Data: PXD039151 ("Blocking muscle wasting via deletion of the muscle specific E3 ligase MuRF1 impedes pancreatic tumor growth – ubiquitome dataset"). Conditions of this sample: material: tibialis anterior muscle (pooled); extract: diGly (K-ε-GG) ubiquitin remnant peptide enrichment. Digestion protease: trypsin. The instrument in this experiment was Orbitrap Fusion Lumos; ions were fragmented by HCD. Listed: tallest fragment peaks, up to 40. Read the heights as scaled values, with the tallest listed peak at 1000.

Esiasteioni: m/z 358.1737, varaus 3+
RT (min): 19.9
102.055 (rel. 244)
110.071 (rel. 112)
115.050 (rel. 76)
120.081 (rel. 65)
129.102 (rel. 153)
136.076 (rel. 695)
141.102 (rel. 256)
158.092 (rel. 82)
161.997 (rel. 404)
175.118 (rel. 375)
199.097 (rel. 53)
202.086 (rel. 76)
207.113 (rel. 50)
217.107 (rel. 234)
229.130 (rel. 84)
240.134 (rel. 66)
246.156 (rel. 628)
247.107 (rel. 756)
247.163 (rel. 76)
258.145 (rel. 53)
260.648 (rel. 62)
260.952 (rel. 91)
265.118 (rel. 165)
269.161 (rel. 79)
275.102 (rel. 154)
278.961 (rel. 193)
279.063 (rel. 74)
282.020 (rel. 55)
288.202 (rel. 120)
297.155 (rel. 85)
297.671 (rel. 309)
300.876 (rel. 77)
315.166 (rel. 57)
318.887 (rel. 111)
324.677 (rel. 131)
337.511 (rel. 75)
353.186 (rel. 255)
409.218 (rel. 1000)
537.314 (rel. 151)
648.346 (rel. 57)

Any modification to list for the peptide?
Yes, it bears a diglycine remnant of ubiquitin on K4.

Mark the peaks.
175.118 (y(1)) | 246.156 (y(2)) | 409.218 (y(3)) | 158.092 (y(1)-NH3) | 229.130 (y(2)-NH3) | 275.102 (b(2)-H2O) | 102.055 (a(1)) | 265.118 (a(2)) | 136.076 (immonium Y)

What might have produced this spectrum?
- EYEK(gg)YAR (confidence 95%)